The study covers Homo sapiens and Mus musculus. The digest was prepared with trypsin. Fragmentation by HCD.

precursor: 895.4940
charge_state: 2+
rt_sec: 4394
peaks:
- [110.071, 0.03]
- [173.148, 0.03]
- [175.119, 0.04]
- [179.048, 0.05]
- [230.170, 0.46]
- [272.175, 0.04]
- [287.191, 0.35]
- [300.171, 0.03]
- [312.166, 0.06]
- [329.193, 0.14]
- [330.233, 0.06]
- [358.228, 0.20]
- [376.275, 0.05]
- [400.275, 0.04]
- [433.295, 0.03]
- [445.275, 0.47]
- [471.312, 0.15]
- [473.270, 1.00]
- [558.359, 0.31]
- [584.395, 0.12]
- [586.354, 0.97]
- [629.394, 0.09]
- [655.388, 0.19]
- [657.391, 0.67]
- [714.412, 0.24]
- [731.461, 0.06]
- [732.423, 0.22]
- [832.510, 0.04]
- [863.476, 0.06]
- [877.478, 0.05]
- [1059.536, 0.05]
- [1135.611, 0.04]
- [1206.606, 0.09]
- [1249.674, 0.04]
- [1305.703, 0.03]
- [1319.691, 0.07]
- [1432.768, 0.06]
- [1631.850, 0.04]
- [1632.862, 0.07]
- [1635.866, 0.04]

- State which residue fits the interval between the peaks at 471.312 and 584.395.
  They sit 113.083 apart, and that matches leucine or isoleucine (L/I) (residue mass 113.084).

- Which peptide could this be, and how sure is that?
  (+229.16)-QLIFTTSDNLVPGR (90%)

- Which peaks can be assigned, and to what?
  y1+ +R at 175.119, y3+ +PG at 329.193, y6+ +NLV at 655.388, y10+ at 1059.536, y11+ +F at 1206.606, y12+ +I at 1319.691, y13+ +L at 1432.768, b1+ +(+229.16)-Q at 358.228, b2+ +L at 471.312, b3+ +I at 584.395, b4+ +F at 731.461, b5+ +T at 832.510, b8+ +TSD at 1135.611, b9+ +N at 1249.674, y3-NH3+ at 312.166, a1+ at 330.233, whole tag at 230.170

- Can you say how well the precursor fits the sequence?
  We calculate m/z 895.5041, so the error is -11.3 ppm.

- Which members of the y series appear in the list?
  y1, y3, y6, y10, y11, y12 and y13.